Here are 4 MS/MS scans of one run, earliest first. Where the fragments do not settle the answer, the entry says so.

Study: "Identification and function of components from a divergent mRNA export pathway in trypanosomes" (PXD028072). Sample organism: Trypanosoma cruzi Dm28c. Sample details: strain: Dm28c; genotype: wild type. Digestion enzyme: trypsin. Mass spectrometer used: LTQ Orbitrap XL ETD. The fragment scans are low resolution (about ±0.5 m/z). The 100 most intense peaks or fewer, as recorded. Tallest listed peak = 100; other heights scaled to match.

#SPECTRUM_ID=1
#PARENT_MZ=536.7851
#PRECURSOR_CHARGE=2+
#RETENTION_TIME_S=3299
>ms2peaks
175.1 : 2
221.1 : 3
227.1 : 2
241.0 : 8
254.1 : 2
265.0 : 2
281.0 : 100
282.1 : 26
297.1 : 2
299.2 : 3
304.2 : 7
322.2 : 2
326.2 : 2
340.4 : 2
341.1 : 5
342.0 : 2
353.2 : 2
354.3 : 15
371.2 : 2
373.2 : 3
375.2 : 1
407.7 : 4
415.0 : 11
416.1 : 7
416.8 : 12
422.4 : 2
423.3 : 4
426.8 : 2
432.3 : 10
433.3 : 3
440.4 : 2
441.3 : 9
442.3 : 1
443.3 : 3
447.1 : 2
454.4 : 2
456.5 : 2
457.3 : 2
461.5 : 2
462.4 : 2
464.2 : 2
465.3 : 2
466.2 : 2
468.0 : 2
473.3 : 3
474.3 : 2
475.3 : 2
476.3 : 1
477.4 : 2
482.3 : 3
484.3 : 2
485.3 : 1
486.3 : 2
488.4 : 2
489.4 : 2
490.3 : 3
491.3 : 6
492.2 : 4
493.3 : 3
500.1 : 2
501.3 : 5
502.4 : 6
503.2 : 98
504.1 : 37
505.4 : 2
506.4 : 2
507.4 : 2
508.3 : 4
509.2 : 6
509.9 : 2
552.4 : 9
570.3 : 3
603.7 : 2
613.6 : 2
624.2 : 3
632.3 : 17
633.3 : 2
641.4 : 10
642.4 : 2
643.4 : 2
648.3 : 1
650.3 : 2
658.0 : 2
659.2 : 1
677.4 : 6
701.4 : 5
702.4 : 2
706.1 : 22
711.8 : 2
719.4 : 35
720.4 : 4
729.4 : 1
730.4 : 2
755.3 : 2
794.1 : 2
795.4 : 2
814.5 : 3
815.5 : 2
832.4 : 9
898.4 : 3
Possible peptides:
1) (fo)-IVLSEAQER, probability 0.90
From protein: Flagellar attachment zone protein 1 conserved domain-containing protein (TCDM_05004, V5AZQ0) | Measured neutral mass: 1071.556 Da
Peak labels: 304.2: y2+, 432.3: y3+, 503.2: y4+, 632.3: y5+, 719.4: y6+, 832.4: y7+, 416.8: y7++, 466.2: y8++, 241.0: b2+, 354.3: b3+, 441.3: b4+, 570.3: b5+, 641.4: b6+, 898.4: b8+, 701.4: y6-H2O+, 814.5: y7-H2O+, 423.3: b4-H2O+, 552.4: b5-H2O+, 433.3: y3+ 13C, 442.3: b4+ 13C, 504.1: y4+ 13C, 633.3: y5+ 13C, 642.4: b6+ 13C, 702.4: y6-H2O+ 13C, 720.4: y6+ 13C, 815.5: y7-H2O+ 13C

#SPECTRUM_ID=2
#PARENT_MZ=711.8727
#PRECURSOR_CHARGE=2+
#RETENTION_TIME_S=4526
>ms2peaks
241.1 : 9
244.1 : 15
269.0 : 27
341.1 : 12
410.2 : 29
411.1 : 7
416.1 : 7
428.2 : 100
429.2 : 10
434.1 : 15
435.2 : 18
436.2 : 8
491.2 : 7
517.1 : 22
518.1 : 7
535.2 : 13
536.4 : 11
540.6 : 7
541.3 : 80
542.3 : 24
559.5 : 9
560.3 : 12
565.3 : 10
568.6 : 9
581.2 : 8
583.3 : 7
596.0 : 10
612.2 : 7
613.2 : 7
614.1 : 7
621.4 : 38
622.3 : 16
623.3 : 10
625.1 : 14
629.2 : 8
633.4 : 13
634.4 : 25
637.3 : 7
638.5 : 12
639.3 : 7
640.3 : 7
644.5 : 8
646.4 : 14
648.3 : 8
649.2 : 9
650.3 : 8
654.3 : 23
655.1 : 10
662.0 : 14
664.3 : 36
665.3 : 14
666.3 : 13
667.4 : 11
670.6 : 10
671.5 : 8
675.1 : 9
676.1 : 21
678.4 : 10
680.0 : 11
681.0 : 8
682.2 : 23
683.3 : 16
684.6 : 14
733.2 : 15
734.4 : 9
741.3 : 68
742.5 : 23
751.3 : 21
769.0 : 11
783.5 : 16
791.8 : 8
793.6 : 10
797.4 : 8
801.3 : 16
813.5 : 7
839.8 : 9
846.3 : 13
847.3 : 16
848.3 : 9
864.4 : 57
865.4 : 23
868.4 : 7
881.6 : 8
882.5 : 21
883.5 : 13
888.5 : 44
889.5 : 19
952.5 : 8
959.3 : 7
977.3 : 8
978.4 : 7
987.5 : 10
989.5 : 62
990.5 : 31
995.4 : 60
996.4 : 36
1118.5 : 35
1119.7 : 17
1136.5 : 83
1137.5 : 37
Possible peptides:
1) (ac)-IMM(ox)TFSIIPSPK, probability 0.55
2) another sequence or form, probability 0.45
Measured neutral mass: 1421.731 Da
Peak labels: 244.1: y2+, 428.2: y4+, 541.3: y5+, 741.3: y7+, 888.5: y8+, 989.5: y9+, 1136.5: y10+, 634.4: y11++, 434.1: b3+, 535.2: b4+, 682.2: b5+, 995.4: b8+, 410.2: y4-H2O+, 637.3: y6-NH3+, 269.0: b2-H2O+, 416.1: b3-H2O+, 517.1: b4-H2O+, 664.3: b5-H2O+, 751.3: b6-H2O+, 864.4: b7-H2O+, 654.3: y6+ or a5+, 429.2: y4+ 13C, 518.1: b4-H2O+ 13C, 542.3: y5+ 13C, 665.3: b5-H2O+ 13C, 742.5: y7+ 13C, 865.4: b7-H2O+ 13C, 889.5: y8+ 13C, 990.5: y9+ 13C, 996.4: b8+ 13C, 1137.5: y10+ 13C

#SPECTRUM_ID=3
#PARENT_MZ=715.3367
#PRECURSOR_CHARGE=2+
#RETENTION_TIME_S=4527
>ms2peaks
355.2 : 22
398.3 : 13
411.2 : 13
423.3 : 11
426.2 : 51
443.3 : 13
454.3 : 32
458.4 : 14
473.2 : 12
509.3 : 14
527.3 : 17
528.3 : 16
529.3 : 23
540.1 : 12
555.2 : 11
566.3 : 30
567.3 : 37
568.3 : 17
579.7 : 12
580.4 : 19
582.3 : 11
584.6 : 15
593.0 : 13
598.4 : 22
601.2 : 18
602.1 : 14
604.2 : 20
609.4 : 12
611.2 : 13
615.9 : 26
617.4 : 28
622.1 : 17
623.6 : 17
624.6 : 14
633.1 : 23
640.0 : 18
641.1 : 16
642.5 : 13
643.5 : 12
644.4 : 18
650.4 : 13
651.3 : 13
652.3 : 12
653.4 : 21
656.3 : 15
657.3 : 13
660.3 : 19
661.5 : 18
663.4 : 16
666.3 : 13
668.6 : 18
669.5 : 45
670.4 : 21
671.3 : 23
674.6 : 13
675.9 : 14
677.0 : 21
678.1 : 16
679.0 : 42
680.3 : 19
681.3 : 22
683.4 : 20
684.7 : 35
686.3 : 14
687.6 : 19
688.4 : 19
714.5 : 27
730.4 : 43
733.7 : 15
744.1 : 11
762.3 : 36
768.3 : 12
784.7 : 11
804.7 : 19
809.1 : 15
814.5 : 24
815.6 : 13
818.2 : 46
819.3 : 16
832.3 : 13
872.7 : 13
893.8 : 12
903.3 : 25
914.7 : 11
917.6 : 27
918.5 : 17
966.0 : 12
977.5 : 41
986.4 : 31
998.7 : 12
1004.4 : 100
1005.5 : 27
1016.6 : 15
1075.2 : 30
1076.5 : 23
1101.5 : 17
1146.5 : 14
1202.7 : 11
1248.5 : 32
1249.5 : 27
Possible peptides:
1) GLLAATAS(fo)LC(cam)DFY, probability 0.85
2) another sequence or form, probability 0.15
From protein: Gim5A protein (TCDM_00118, V5BTC6) | Measured neutral mass: 1428.659 Da
Peak labels: 604.2: y4+, 832.3: y6+, 903.3: y7+, 1004.4: y8+, 1075.2: y9+, 1146.5: y10+, 355.2: b4+, 426.2: b5+, 598.4: b7+, 986.4: b10+, 1248.5: b12+, 1005.5: y8+ 13C, 1249.5: b12+ 13C

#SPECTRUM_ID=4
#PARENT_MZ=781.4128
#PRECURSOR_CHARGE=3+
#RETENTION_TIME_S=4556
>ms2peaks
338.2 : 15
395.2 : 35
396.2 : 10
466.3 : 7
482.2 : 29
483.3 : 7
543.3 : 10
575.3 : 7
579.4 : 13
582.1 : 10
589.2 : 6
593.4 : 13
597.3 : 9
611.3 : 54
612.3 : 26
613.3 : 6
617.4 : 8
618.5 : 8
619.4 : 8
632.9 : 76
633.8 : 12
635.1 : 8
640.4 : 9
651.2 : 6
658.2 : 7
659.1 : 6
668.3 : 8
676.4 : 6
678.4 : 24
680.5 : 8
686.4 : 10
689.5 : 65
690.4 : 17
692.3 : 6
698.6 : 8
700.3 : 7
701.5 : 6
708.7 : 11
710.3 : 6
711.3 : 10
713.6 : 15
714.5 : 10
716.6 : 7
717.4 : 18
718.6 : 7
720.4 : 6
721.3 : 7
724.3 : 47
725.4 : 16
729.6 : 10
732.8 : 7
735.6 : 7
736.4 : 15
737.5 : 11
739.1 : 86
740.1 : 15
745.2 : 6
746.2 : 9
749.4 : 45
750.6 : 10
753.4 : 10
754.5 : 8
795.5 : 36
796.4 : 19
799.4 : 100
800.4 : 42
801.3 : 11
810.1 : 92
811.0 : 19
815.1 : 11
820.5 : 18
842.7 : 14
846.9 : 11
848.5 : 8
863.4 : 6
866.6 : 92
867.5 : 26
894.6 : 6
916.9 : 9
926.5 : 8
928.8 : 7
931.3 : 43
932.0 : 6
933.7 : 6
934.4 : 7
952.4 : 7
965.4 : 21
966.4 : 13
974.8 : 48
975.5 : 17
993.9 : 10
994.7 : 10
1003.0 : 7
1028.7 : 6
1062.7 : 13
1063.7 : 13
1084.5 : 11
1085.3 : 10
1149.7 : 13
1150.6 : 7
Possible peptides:
1) (ac)-DDGEKVIPPSLALVAALESGYR, probability 0.65
2) another sequence or form, probability 0.35
Measured neutral mass: 2341.217 Da
Peak labels: 338.2: y2+, 395.2: y3+, 482.2: y4+, 611.3: y5+, 724.3: y6+, 795.5: y7+, 1149.7: y11+, 575.3: y11++, 686.4: b6+, 799.4: b7+, 597.3: b11++, 632.9: b12++, 689.5: b13++, 739.1: b14++, 810.1: b16++, 866.6: b17++, 931.3: b18++, 974.8: b19++, 1003.0: b20++, 1084.5: b21++, 848.5: y8-H2O+, 668.3: b6-H2O+, 975.5: b9-H2O+, 396.2: y3+ 13C, 612.3: y5+ 13C, 725.4: y6+ 13C, 796.4: y7+ 13C, 800.4: b7+ 13C, 1150.6: y11+ 13C